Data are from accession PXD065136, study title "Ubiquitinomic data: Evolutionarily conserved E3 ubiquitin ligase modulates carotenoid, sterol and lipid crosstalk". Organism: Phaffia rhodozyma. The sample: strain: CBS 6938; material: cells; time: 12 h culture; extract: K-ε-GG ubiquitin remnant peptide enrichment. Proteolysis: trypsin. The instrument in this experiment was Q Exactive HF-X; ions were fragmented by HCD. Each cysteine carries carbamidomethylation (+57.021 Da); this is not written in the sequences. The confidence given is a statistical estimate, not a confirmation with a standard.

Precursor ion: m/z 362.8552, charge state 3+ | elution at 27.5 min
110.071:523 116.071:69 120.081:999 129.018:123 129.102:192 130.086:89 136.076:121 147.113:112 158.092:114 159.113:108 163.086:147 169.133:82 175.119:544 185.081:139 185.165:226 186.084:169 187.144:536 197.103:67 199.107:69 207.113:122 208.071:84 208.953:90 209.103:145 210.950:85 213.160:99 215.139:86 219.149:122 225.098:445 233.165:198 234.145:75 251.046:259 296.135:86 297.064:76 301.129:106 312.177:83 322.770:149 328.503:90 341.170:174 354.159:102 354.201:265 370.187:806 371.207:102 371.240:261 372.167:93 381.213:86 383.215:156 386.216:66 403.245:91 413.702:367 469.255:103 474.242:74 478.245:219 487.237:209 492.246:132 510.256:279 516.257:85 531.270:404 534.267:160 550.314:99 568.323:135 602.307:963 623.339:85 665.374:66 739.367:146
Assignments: 175.12 [y1]; 371.24 [y3]; 531.27 [y4]; 602.31 [y5]; 739.37 [y6]; 370.19 [y6²⁺]; 413.70 [y7²⁺]; 487.24 [y8²⁺]; 158.09 [y1-NH3]; 233.17 [a2]; 197.10 [internal-SH-CO]; 209.10 [internal-HA]; 225.10 [internal-SH]; 296.14 [internal-SHA]; 354.16 [internal-FSH-H2O]; 372.17 [internal-FSH]; 110.07 [H immonium]; 120.08 [F immonium]
Sequence: LFSHACPVR - very strong, 99%
PTMs: only the fixed ones | Theoretical neutral mass: 1085.5440 Da | Source protein: 3'-5' exonuclease (A0A0F7SN75) | Location: 138-146 | Observed mass: 1085.544 Da